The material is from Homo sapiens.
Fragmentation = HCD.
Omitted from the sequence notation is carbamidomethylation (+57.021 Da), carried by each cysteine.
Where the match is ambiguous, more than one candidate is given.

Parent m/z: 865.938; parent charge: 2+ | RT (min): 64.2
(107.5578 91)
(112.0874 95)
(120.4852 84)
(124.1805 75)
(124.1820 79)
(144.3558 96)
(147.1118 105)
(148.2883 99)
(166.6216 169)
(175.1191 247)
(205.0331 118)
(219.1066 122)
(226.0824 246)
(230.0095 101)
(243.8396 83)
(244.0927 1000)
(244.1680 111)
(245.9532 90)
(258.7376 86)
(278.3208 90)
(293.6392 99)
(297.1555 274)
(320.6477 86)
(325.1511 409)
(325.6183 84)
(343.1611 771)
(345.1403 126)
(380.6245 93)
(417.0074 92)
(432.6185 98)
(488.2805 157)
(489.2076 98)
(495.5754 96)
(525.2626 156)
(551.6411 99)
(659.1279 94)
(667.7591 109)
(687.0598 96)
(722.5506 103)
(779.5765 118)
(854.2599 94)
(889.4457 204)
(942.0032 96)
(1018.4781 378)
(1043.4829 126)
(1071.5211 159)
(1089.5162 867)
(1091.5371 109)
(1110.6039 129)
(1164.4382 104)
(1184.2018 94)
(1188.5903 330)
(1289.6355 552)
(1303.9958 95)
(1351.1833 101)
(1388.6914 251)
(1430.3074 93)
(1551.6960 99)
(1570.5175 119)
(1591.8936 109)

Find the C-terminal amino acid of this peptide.
That is arginine (R).

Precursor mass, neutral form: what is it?
By the relation M = (m/z − 1.00728) × 2, M is 1729.861 Da.

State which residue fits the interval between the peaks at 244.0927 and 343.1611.
Observed 99.0684, residue mass 99.0684, matched to valine (V).

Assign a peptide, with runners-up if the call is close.
ENVVTVAENTADELAR (0.99)

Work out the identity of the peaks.
112.09  immonium R-NH3
175.12  y1
226.08  b2-H2O
244.09  b2
325.15  b3-H2O
343.16  b3
345.14  internal ENT
488.28  y4
525.26  b5-H2O
889.45  y8
1018.48  y9
1089.52  y10
1188.59  y11
1289.64  y12
1388.69  y13